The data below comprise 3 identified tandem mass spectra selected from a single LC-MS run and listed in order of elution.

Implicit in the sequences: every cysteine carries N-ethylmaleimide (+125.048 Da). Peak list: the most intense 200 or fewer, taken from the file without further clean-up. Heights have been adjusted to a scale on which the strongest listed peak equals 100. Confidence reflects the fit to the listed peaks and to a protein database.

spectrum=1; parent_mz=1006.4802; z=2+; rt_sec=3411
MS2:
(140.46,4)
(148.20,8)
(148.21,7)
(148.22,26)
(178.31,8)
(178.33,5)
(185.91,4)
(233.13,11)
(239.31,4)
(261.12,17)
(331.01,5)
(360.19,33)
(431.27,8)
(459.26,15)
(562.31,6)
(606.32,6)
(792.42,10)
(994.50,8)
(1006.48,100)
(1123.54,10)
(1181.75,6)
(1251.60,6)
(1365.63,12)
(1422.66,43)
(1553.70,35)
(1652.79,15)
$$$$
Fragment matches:
m/z 606.32: y_6
m/z 792.42: y_8 +SV
m/z 994.50: y_10 +AM
m/z 1123.54: y_11 +E
m/z 1251.60: y_12 +Q
m/z 1365.63: y_14 +GG
m/z 1422.66: y_15 +G
m/z 1553.70: y_16 +M
m/z 1652.79: y_17 +V
m/z 261.12: b_2 +PY
m/z 360.19: b_3 +V
m/z 459.26: b_4 +V
m/z 233.13: a_2
m/z 431.27: a_4
m/z 1006.48: parent²⁺
First choice: PYVVMGGGQEAMSVTTTGAR, 0.99
Bonds covered: 10 of 19; Measured neutral mass: 2010.946 Da

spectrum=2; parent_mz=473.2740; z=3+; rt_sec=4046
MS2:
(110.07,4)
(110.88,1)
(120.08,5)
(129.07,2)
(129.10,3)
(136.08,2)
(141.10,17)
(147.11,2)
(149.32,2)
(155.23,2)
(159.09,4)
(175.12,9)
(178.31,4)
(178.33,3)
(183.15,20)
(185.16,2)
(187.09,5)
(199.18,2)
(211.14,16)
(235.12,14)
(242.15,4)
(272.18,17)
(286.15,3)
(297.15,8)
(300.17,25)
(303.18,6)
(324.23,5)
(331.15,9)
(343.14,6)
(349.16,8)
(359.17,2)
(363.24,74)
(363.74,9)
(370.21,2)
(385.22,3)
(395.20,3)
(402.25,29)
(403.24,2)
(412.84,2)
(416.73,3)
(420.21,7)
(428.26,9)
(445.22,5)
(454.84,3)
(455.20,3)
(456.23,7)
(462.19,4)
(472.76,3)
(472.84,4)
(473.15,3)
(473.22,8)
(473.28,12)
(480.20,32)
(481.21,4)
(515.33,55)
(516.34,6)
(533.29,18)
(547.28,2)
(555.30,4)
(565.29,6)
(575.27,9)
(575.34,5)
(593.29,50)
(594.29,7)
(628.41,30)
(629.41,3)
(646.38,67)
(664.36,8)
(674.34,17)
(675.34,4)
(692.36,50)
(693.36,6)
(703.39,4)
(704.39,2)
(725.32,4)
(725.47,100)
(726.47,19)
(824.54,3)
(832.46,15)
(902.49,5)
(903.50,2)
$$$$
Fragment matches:
m/z 175.12: y_1 +R
m/z 303.18: y_2 +Q
m/z 402.25: y_3 +V
m/z 515.33: y_4 +I
m/z 628.41: y_5 +L
m/z 725.47: y_6 +P
m/z 363.24: y_6²⁺
m/z 824.54: y_7 +V
m/z 235.12: b_2 +HP
m/z 349.16: b_3 +N
m/z 480.20: b_4 +M
m/z 593.29: b_5 +L
m/z 297.15: b_5²⁺
m/z 692.36: b_6 +V
m/z 395.20: b_7²⁺ +P
m/z 902.49: b_8 +L
m/z 286.15: y_2-NH3
m/z 385.22: y_3-NH3
m/z 331.15: b_3-H2O
m/z 462.19: b_4-H2O
m/z 575.27: b_5-H2O
m/z 674.34: b_6-H2O
m/z 565.29: a_5
m/z 664.36: a_6
m/z 183.15: internal PL-CO
m/z 211.14: internal PL
m/z 324.23: internal PLI
m/z 343.14: internal PNM
m/z 359.17: internal NML
m/z 456.23: internal PNML
m/z 555.30: internal PNMLV
m/z 110.07: Imm-H
m/z 363.74: y_6²⁺ isotope
m/z 481.21: b_4 isotope
m/z 516.34: y_4 isotope
m/z 594.29: b_5 isotope
m/z 629.41: y_5 isotope
m/z 675.34: b_6-H2O isotope
m/z 693.36: b_6 isotope
m/z 726.47: y_6 isotope
m/z 903.50: b_8 isotope
First choice: HPNMLVPLIVQR via the M+1 peak, 0.90
Bonds covered: 10 of 11; Measured neutral mass: 1416.800 Da (M+1 peak)

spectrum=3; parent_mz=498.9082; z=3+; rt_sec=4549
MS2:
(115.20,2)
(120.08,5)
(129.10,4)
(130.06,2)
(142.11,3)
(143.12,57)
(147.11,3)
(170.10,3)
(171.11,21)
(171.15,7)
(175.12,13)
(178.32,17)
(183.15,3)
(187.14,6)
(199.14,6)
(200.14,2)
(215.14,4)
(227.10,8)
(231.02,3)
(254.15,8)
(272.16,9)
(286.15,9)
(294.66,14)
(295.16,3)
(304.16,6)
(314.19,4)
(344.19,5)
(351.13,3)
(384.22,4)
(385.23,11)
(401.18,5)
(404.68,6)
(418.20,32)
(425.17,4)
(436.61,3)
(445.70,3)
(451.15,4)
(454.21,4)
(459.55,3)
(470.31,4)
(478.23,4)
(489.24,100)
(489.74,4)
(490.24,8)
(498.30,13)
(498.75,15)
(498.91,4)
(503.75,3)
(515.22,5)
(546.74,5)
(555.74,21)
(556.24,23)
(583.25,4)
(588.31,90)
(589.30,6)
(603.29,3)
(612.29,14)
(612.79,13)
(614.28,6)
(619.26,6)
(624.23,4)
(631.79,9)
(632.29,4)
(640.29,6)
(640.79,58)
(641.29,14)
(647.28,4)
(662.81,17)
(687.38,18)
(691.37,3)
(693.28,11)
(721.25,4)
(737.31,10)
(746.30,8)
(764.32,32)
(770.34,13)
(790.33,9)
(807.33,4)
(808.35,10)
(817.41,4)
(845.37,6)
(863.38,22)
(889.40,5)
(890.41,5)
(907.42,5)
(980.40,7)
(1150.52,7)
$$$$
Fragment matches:
m/z 175.12: y_1 +R
m/z 304.16: y_2 +E
m/z 418.20: y_3 +N
m/z 489.24: y_4 +A
m/z 588.31: y_5 +V
m/z 294.66: y_5²⁺
m/z 687.38: y_6 +V
m/z 344.19: y_6²⁺
m/z 555.74: y_10²⁺
m/z 612.29: y_11²⁺ +L
m/z 662.81: y_12²⁺ +T
m/z 171.11: b_2 +GL
m/z 272.16: b_3 +T
m/z 624.23: b_6 +LGE(fe)
m/z 737.31: b_7 +L
m/z 808.35: b_8 +A
m/z 907.42: b_9 +V
m/z 286.15: y_2-H2O
m/z 401.18: y_3-NH3
m/z 546.74: y_10-H2O²⁺
m/z 603.29: y_11-H2O²⁺
m/z 254.15: b_3-H2O
m/z 790.33: b_8-H2O
m/z 889.40: b_9-H2O
m/z 143.12: a_2
m/z 171.15: internal VV-CO
m/z 187.14: internal LT-CO
m/z 199.14: internal VV
m/z 215.14: internal LT
m/z 384.22: internal VVAN
m/z 295.16: y_5²⁺ isotope
m/z 556.24: y_10²⁺ isotope
m/z 612.79: y_11²⁺ isotope
m/z 890.41: b_9-H2O isotope
First choice: GLTLGELAVVANER, carrying an iron(III) ion in place of three protons (+52.911 Da) at an undetermined site, 0.90
Measured neutral mass: 1493.703 Da

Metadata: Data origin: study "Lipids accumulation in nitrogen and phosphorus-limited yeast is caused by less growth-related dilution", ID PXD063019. The study's record names Yarrowia lipolytica and Rhodotorula toruloides. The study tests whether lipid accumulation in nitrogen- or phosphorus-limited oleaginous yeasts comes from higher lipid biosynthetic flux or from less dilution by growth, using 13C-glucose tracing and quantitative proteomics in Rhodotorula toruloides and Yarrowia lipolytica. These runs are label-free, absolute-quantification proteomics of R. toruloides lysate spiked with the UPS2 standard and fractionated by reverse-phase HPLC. Sample conditions: strain: IFO0880; material: cells; method: label-free data-dependent acquisition, Orbitrap Fusion Lumos. enzyme=trypsin. Ions fragmented via HCD.